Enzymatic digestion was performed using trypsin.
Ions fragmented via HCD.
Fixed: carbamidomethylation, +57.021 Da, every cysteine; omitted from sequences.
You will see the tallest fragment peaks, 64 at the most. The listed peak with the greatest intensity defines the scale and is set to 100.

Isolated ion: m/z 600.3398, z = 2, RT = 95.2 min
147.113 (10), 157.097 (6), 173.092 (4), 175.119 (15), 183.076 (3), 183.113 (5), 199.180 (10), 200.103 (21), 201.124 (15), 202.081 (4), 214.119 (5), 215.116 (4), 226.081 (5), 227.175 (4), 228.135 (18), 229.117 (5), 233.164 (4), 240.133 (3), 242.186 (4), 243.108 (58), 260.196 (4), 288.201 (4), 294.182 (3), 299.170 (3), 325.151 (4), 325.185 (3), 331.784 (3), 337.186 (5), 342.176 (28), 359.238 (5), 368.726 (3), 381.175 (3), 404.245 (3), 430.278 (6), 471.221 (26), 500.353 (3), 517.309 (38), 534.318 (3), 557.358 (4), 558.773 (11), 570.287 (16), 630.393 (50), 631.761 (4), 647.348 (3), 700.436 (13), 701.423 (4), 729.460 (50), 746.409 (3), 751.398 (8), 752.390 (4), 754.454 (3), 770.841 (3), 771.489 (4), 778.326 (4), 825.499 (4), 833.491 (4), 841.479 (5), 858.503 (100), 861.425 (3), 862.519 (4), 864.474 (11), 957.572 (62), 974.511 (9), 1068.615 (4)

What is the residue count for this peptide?
11 residues in total.

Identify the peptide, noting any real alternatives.
(+43.01)-AQVEVLSAALR
Match probability: 0.99

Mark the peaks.
175.119 (y1), 183.113 (internal-LS-H2O), 201.124 (internal-LS), 215.116 (a2), 226.081 (b2-NH3), 228.135 (internal-QV), 229.117 (internal-VE), 243.108 (b2), 288.201 (y2), 325.151 (b3-NH3), 342.176 (b3), 359.238 (y3), 430.278 (y4), 471.221 (b4), 517.309 (y5), 534.318 (y10-H2O^2+), 570.287 (b5), 630.393 (y6), 729.460 (y7), 752.390 (b7-H2O), 841.479 (y8-NH3), 858.503 (y8), 957.572 (y9)

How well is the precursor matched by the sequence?
The error is -1.6 ppm relative to the theoretical m/z of 600.3408.